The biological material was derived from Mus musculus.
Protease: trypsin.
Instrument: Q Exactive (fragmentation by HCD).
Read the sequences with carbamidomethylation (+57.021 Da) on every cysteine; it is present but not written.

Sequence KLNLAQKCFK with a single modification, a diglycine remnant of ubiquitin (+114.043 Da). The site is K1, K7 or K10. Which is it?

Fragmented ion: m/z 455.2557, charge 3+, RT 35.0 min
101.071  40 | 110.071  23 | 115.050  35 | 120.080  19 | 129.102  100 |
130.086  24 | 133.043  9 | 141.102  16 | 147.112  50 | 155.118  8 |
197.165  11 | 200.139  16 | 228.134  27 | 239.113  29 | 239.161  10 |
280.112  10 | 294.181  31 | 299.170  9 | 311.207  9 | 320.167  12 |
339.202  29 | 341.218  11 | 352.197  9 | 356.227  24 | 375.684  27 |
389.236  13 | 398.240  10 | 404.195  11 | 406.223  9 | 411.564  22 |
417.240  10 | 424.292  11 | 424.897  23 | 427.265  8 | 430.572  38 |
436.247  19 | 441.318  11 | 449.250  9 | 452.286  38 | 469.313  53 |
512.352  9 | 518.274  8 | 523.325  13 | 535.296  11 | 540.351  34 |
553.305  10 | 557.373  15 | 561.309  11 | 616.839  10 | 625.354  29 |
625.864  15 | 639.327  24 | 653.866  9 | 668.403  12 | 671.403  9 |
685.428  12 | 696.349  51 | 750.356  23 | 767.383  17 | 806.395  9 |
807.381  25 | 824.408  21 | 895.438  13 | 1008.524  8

With the modification at K7, the peptide reads KLNLAQK(gg)CFK. The ions y1 at 147.112 and y2 at 294.181 fit K7 and not K10. b4 at 469.313, b5 at 540.351 and y4 at 696.349: consistent with K7, not with K1.

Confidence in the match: firm, 99%
What each peak is: 101.071 = immonium Q, 120.080 = immonium F, 129.102 = y1-H2O, 130.086 = y1-NH3, 133.043 = immonium C(cam), 147.112 = y1, 294.181 = y2, 299.170 = int(NLA), 339.202 = b3-NH3, 341.218 = int(LNL), 356.227 = b3, 404.195 = y5-NH3++, 441.318 = a4, 449.250 = parent-H2O+++, 452.286 = b4-NH3, 469.313 = b4, 512.352 = a5, 523.325 = b5-NH3, 540.351 = b5, 668.403 = b6, 696.349 = y4, 807.381 = y5-NH3, 824.408 = y5, 895.438 = y6, 1008.524 = y7